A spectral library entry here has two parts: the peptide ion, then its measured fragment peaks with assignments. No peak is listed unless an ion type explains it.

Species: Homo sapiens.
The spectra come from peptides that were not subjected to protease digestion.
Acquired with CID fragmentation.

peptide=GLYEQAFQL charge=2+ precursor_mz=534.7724
{242.150, 28} y2-H2O;
{243.133, 15} y2-NH3;
{260.160, 32} y2;
{407.228, 69} y3;
{463.219, 34} b4;
{478.266, 47} y4;
{591.277, 52} b5;
{606.325, 36} y5;
{662.315, 46} b6;
{809.383, 100} b7;
{937.439, 64} b8
Conf.: confident, 99%